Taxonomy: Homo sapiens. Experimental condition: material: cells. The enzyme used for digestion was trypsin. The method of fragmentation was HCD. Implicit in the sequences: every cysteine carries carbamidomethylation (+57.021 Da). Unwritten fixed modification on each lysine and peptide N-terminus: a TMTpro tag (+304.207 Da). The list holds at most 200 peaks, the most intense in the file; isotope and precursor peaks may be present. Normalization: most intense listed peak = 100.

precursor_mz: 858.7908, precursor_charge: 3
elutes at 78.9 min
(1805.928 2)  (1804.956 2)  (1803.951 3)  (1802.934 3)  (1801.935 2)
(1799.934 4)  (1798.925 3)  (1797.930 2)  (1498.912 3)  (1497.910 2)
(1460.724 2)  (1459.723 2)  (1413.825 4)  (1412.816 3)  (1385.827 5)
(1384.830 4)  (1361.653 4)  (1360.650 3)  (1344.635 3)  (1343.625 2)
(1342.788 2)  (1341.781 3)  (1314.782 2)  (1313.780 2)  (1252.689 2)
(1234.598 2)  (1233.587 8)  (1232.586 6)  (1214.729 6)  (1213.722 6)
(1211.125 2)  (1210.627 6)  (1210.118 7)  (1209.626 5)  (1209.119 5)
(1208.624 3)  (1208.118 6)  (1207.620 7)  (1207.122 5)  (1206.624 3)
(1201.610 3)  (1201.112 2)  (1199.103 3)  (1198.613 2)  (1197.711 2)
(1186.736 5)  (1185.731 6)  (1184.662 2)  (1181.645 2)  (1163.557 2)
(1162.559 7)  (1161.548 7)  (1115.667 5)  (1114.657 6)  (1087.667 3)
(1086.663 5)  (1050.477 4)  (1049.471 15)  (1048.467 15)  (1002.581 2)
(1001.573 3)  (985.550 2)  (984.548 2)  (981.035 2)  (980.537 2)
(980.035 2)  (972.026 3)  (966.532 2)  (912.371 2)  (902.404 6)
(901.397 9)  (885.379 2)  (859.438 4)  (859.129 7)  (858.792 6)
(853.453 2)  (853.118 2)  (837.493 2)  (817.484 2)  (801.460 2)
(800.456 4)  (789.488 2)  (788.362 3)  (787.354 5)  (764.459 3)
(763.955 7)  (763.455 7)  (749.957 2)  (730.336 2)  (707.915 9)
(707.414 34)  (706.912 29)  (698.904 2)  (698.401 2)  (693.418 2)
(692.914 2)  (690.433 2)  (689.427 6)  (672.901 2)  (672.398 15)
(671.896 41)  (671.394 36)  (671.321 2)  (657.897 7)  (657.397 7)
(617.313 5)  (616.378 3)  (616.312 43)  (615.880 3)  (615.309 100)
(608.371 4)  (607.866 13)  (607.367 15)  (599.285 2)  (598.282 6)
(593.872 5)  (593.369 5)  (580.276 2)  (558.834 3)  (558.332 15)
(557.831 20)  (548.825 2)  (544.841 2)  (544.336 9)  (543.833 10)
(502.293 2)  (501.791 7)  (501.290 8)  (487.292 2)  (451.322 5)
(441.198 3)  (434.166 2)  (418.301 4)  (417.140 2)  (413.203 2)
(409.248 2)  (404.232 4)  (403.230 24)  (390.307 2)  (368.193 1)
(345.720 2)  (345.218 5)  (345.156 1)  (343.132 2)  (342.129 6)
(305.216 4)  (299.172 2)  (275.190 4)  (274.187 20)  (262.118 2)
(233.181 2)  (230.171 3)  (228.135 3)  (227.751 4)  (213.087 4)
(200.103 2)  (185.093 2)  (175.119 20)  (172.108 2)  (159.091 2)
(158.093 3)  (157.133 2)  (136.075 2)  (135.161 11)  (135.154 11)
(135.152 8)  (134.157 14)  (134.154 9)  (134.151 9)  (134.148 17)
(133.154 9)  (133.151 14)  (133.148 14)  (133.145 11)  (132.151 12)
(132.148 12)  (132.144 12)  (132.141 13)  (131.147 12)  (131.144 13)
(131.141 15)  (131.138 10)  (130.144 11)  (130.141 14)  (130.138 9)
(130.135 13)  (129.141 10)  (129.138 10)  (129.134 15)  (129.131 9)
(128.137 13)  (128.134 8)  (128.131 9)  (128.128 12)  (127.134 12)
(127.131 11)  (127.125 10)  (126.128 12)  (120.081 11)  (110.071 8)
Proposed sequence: LRDQPSLVQAIFNGDPDEVR at M+1
Confidence: good
Modifications: only the fixed ones; Chemical formula: C106[13C]7H182N30[15N]2O36; Monoisotopic mass: 2572.3570 Da; Matched intensity: 84%; Bonds covered: 16 of 19
Peak annotations:
- 175.119: y1
- 274.187: y2
- 403.230: y3
- 615.309: y5
- 730.336: y6
- 787.354: y7
- 901.397: y8
- 1048.467: y9
- 1161.548: y10
- 1232.586: y11
- 1360.650: y12
- 1459.723: y13
- 418.301: b1
- 689.427: b3
- 345.218: b3++
- 817.484: b4
- 409.248: b4++
- 1001.573: b6
- 501.290: b6++
- 1114.657: b7
- 557.831: b7++
- 1213.722: b8
- 607.367: b8++
- 1341.781: b9
- 671.394: b9++
- 1412.816: b10
- 706.912: b10++
- 763.455: b11++
- 980.035: b15++
- 158.093: y1-NH3
- 598.282: y5-NH3
- 1343.625: y12-NH3
- 800.456: b4-NH3
- 984.548: b6-NH3
- 548.825: b7-H2O++
- 698.401: b10-NH3++
- 390.307: a1
- 789.488: a4
- 1086.663: a7
- 1185.731: a8
- 1313.780: a9
- 1384.830: a10
- 172.108: int QA-CO
- 185.093: int PS
- 200.103: int QA
- 213.087: int DP
- 228.135: int VQ
- 262.118: int FN
- 299.172: int VQA
- 342.129: int PDE
- 434.166: int FNGD
- 441.198: int PDEV
- 120.081: imm F
- 305.216: cleaved tag
- 126.128: tag reporter
- 127.125: tag reporter
- 127.131: tag reporter
- 127.134: tag reporter
- 128.128: tag reporter
- 128.131: tag reporter
- 128.134: tag reporter
- 128.137: tag reporter
- 129.131: tag reporter
- 129.134: tag reporter
- 129.138: tag reporter
- 129.141: tag reporter
- 130.135: tag reporter
- 130.138: tag reporter
- 130.141: tag reporter
- 130.144: tag reporter
- 131.138: tag reporter
- 131.141: tag reporter
- 131.144: tag reporter
- 131.147: tag reporter
- 132.141: tag reporter
- 132.144: tag reporter
- 132.148: tag reporter
- 132.151: tag reporter
- 133.145: tag reporter
- 133.148: tag reporter
- 133.151: tag reporter
- 133.154: tag reporter
- 134.148: tag reporter
- 134.151: tag reporter
- 134.154: tag reporter
- 134.157: tag reporter
- 135.152: tag reporter
- 135.154: tag reporter
- 135.161: tag reporter
- 275.190: y2 isotope
- 343.132: int PDE isotope
- 345.720: b3++ isotope
- 404.232: y3 isotope
- 501.791: b6++ isotope
- 502.293: b6++ 2nd isotope
- 558.332: b7++ isotope
- 558.834: b7++ 2nd isotope
- 599.285: y5-NH3 isotope
- 607.866: b8++ isotope
- 608.371: b8++ 2nd isotope
- 616.312: y5 isotope
- 617.313: y5 2nd isotope
- 671.896: b9++ isotope
- 672.398: b9++ 2nd isotope
- 672.901: b9++ 3rd isotope
- 690.433: b3 isotope
- 698.904: b10-NH3++ isotope
- 707.414: b10++ isotope
- 707.915: b10++ 2nd isotope
- 763.955: b11++ isotope
- 764.459: b11++ 2nd isotope
- 788.362: y7 isotope
- 801.460: b4-NH3 isotope
- 902.404: y8 isotope
- 980.537: b15++ isotope
- 981.035: b15++ 2nd isotope
- 985.550: b6-NH3 isotope
- 1002.581: b6 isotope
- 1049.471: y9 isotope
- 1050.477: y9 2nd isotope
- 1087.667: a7 isotope
- 1115.667: b7 isotope
- 1162.559: y10 isotope
- 1163.557: y10 2nd isotope
- 1186.736: a8 isotope
- 1214.729: b8 isotope
- 1233.587: y11 isotope
- 1234.598: y11 2nd isotope
- 1314.782: a9 isotope
- 1342.788: b9 isotope
- 1344.635: y12-NH3 isotope
- 1361.653: y12 isotope
- 1385.827: a10 isotope
- 1413.825: b10 isotope
- 1460.724: y13 isotope